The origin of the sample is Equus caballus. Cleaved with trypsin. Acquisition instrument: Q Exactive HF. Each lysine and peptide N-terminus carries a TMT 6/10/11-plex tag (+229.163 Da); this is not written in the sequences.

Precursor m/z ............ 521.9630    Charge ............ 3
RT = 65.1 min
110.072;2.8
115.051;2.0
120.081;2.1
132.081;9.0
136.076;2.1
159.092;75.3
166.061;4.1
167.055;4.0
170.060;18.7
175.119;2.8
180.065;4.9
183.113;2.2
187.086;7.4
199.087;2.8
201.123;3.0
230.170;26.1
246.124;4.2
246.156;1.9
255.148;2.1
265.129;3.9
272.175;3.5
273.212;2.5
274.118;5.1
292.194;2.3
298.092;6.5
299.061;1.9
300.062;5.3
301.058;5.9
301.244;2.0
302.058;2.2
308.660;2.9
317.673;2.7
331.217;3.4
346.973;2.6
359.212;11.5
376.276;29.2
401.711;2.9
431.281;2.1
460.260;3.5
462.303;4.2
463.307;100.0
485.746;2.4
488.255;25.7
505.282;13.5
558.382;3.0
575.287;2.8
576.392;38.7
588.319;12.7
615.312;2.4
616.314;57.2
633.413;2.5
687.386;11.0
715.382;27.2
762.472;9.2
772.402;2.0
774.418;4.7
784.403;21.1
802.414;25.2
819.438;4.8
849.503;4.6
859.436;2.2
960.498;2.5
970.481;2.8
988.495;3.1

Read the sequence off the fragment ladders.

Since the precursor at m/z 521.9630 has charge 3+, its neutral mass is 1562.867 Da.

y ladder, read from the C-terminal end, beginning with water plus a proton (19.018):
y1 376.276: +357.258 = K(+229.16)
y2 463.307: +87.031 = S
y3 576.392: +113.085 = L/I
y4 762.472: +186.080 = W
y5 849.503: +87.031 = S
The last y ion falls 714.37 short of MH+, which corresponds to a gap that this step does not resolve

b ladder from the N-terminus, baseline proton = 1.007:
b1 359.212: +358.205 = E with the terminal +229.16
b2 488.255: +129.043 = E
b3 616.314: +128.059 = Q
b4 715.382: +99.068 = V
b5 802.414: +87.032 = S
b6 988.495: +186.081 = W
Remainder from the last b ion to MH+ minus water: 557.37 = a gap that this step does not resolve

The matched peptide is EEQVSWLSK, calculated mass 1562.871 Da. Telling L from I takes more than these masses.

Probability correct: 99%
Assigned peaks: {"y2": 463.307, "immonium W": 159.092, "b3": 616.314, "y3": 576.392, "y1": 376.276, "b4": 715.382, "intact tag": 230.170, "b2": 488.255, "b5": 802.414, "b5-H2O": 784.403, "a3": 588.319, "b1": 359.212, "a4": 687.386, "y4": 762.472, "internal SW": 274.118, "a5": 774.418, "y5": 849.503, "internal SW-CO": 246.124, "a2": 460.260, "a1": 331.217, "b6": 988.495, "internal LS": 201.123, "y3-H2O": 558.382, "b6-H2O": 970.481, "a6": 960.498, "internal LS-H2O": 183.113}